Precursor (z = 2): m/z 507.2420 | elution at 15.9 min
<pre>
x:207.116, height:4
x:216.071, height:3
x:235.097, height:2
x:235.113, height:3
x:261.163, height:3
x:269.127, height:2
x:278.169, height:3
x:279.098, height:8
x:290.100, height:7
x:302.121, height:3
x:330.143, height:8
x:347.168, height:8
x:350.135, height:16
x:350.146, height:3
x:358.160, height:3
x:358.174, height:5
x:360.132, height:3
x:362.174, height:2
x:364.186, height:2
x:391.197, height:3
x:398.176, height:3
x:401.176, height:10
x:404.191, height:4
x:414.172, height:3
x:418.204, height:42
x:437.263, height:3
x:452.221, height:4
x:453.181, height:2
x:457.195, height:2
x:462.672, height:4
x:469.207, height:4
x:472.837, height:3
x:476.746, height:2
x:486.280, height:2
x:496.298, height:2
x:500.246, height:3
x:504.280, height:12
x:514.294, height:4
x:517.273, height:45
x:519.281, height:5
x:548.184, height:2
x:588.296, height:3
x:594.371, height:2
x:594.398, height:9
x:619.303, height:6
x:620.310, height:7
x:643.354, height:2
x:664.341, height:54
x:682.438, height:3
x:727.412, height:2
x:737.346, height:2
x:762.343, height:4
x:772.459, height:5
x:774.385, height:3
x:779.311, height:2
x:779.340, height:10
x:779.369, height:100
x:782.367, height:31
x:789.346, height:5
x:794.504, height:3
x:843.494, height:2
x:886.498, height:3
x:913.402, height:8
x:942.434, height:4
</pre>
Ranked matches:
1) AYDFVAGDR (confident)
Molecular formula: C45H64N12O15 | Calculated monoisotopic mass: 1012.4614 Da | Mass error: +7.9 ppm | Matched intensity: 59% | Bond coverage: 6 of 8 | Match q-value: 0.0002 | Residues whose order the peaks leave open: G7-R9
Ions assigned: 207.116 [a2], 279.098 [int YD], 330.143 [y3-17], 347.168 [y3], 350.135 [b3], 362.174 [int DFV], 401.176 [y4-17], 418.204 [y4], 500.246 [y5-17], 517.273 [y5], 664.341 [y6], 762.343 [y7-17], 779.369 [y7], 942.434 [y8]
Probably mixed in: VMYDLESR (2+), giving 391.197 [y3], 504.280 [y4], 619.303 [y5], 782.367 [y6]

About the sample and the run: Proteolysis was carried out with trypsin. Analysis was carried out on timsTOF Pro.